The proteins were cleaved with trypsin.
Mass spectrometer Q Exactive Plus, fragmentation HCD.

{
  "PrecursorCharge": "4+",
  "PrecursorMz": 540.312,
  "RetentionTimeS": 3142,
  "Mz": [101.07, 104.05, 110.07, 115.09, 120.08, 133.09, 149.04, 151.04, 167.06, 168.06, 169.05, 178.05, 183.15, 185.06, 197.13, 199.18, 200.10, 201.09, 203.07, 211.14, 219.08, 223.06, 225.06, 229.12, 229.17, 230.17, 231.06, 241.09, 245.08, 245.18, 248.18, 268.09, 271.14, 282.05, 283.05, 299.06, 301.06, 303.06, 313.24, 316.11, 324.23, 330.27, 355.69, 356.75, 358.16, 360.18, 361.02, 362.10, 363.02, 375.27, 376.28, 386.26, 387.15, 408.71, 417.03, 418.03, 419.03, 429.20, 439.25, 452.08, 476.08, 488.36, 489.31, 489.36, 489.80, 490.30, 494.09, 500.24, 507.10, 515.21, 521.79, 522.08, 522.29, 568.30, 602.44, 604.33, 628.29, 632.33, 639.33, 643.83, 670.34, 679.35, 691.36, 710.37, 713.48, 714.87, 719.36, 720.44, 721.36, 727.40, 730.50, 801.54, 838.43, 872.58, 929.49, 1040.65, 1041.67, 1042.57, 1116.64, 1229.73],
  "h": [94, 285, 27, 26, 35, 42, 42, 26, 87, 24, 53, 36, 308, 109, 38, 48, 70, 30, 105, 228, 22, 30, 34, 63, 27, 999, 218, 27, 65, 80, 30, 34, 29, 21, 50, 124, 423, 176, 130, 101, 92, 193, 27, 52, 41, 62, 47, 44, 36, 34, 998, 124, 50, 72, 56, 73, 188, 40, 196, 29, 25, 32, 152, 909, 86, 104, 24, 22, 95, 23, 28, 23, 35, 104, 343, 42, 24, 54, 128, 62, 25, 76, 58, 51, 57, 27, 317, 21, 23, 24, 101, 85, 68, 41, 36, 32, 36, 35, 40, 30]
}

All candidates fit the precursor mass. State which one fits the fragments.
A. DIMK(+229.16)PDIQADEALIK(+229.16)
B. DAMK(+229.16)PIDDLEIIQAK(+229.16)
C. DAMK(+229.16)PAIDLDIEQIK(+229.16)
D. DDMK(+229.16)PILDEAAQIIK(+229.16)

Option D.

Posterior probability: 99%
Labelled peaks:
| m/z | ion |
|---|---|
| 101.07 | imm. Q |
| 104.05 | imm. M |
| 203.07 | a2 |
| 230.17 | tag ion |
| 231.06 | b2 |
| 245.18 | y2++ |
| 271.14 | internal-AAQ |
| 316.11 | internal-DEA |
| 324.23 | internal-PIL |
| 358.16 | internal-LDE |
| 360.18 | b4++ |
| 362.10 | b3 |
| 376.28 | y1 |
| 387.15 | internal-DEAA |
| 408.71 | b5++ |
| 429.20 | internal-LDEA |
| 439.25 | internal-PILD |
| 489.36 | y2 |
| 521.79 | b7++ |
| 522.29 | b7++ iso1 |
| 568.30 | internal-PILDE |
| 602.44 | y3 |
| 604.33 | internal-DMK(+229.16) |
| 639.33 | internal-PILDEA |
| 643.83 | b9++ |
| 670.34 | b10-H2O++ |
| 679.35 | b10++ |
| 691.36 | a4 |
| 713.48 | y4-NH3 |
| 714.87 | b11++ |
| 719.36 | b4 |
| 720.44 | y11++ |
| 730.50 | y4 |
| 801.54 | y5 |
| 872.58 | y6 |
| 929.49 | b6 |
| 1042.57 | b7 |
| 1116.64 | y8 |
| 1229.73 | y9 |